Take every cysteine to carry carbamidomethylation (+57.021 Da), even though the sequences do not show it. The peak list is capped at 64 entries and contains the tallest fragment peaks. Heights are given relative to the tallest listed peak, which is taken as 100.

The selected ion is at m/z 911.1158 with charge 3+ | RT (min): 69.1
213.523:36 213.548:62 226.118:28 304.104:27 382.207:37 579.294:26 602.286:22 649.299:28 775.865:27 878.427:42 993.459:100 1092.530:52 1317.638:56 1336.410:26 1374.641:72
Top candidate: KVGNPFELDTQQGPQVDK[Acetyl]EQFER
Confidence in the match: 90%
Mods: acetylation on K18; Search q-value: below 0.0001; Protein: Aldehyde dehydrogenase X, mitochondrial (ALDH1B1, P30837); Position in protein: 347-369; Measured neutral mass: 2730.326 Da
Peak annotations: y3(2+) 226.118 | b4-NH3 382.207 | y4 579.294 | y9-NH3(2+) 602.286 | y6 878.427 | y7 993.459 | y8 1092.530 | y10 1317.638 | y11 1374.641

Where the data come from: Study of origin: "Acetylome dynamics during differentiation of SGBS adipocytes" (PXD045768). Sample source (organism): Homo sapiens. Experimental condition: strain: SGBS; material: differentiating adipocytes (cells); treatment: adipogenic differentiation; extract: acetyl-lysine immunoaffinity enriched peptides. Peptides were produced with trypsin as the protease. MS/MS acquired on Q Exactive HF.